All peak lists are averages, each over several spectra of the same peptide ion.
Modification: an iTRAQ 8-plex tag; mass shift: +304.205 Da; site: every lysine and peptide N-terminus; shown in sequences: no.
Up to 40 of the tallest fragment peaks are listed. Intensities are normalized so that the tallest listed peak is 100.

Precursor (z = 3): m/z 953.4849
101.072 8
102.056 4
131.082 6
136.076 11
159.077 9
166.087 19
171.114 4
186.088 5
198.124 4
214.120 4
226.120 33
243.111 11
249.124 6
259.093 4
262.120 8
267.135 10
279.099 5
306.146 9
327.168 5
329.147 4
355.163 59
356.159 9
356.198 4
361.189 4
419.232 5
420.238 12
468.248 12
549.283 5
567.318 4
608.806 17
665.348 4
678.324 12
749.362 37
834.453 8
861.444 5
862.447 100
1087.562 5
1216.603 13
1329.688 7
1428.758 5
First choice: DEEALPQELVFNVDYLGGQIGTF
Estimated confidence: 0.99
Calculated monoisotopic mass: 2857.4329 Da | Bonds covered: 11 of 22
Fragment annotation: 166.087 -> y1 +F; 267.135 -> y2 +T; 420.238 -> b1 +D; 549.283 -> b2 +E; 678.324 -> b3 +E; 749.362 -> b4 +A; 862.447 -> b5 +L; 1087.562 -> b7 +PQ; 1216.603 -> b8 +E; 1329.688 -> b9 +L; 1428.758 -> b10 +V; 249.124 -> y2-H2O; 306.146 -> y3-H2O; 419.232 -> y4-H2O; 834.453 -> a5; 131.082 -> internal GT-CO; 159.077 -> internal GT; 171.114 -> internal LG; 186.088 -> internal GQ; 198.124 -> internal PQ-CO; 214.120 -> internal NV; 226.120 -> internal PQ; 243.111 -> internal GGQ; 259.093 -> internal EE; 262.120 -> internal FN; 279.099 -> internal DY; 329.147 -> internal NVD; 355.163 -> internal PQE; 356.198 -> internal LGGQ; 361.189 -> internal VFN; 468.248 -> internal LPQE; 567.318 -> internal PQELV; 101.072 -> imm. Q; 102.056 -> imm. E; 136.076 -> imm. Y

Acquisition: The sample analysed here came from Escherichia coli. Precursor fragmentation: HCD.